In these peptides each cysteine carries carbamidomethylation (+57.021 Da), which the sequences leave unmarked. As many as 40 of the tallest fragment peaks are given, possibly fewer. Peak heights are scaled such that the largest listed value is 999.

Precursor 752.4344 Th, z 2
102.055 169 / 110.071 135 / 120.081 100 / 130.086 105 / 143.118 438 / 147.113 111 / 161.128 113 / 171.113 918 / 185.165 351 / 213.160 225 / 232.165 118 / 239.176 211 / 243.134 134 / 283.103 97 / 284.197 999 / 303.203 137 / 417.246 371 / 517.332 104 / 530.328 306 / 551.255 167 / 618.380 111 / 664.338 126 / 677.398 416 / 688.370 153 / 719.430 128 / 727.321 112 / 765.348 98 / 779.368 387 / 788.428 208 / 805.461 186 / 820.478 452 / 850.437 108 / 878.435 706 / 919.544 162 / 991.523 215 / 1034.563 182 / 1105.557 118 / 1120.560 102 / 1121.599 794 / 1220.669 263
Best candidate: AVLVSDVTTTSALVK
Reliability: 99%
Other contenders: nothing close
Molecular formula: C66H118N16O23
Error: -0.9 ppm
Intensity explained: 52%
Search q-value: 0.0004
Neutral mass: 1502.854 Da
Residues whose order the peaks leave open: A1-V2, S11-V14
Peaks accounted for: 147.11 y1 | 517.33 y5 | 618.38 y6 | 719.43 y7 | 820.48 y8 | 919.54 y9 | 1034.56 y10 | 1121.60 y11 | 1220.67 y12 | 171.11 b2 | 284.20 b3 | 130.09 y1-17 | 143.12 a2 | 185.17 int(VL-28) | 213.16 int(VL)

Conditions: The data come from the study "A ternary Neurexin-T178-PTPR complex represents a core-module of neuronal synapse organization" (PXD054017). Organisms in this study: Mus musculus and Rattus norvegicus. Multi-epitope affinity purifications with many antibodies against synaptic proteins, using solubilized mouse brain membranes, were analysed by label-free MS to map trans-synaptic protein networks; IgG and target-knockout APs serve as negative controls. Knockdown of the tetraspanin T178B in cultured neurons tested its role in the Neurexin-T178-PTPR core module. Enzymatic digestion was performed using trypsin.